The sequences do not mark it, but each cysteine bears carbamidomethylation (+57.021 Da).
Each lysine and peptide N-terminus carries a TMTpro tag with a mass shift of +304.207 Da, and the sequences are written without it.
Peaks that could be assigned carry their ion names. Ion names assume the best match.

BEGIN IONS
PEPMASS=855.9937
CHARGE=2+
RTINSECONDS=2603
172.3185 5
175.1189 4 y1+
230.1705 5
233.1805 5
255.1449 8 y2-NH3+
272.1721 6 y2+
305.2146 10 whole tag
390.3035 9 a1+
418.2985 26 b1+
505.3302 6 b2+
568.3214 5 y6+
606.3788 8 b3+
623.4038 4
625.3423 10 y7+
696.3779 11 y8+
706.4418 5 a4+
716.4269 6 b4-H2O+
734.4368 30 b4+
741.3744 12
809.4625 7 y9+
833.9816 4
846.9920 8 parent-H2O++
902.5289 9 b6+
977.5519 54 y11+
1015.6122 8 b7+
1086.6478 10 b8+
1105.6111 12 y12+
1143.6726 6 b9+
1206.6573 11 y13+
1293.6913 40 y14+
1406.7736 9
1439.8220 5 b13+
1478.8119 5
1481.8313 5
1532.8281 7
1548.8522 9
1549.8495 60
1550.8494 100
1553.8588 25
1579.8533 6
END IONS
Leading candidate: LSTQPALAGPGAAPR
Assignment confidence: high
Runners-up: none in contention
Modifications: only the fixed ones
Molecular formula: C69[13C]7H128N20[15N]2O22
Error: -1.2 ppm
Matched intensity: 55%
Source protein: Ubiquitin carboxyl-terminal hydrolase 8 (Usp8, Q80U87)
Neutral mass: 1709.973 Da

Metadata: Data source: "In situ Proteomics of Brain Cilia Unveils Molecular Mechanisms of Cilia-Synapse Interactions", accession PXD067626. organism=Mus musculus. Conditions of this sample: extract: streptavidin-enriched biotinylated proteins; fraction: fraction 8. Digestion protease: trypsin. Tandem mass spectra were obtained by HCD.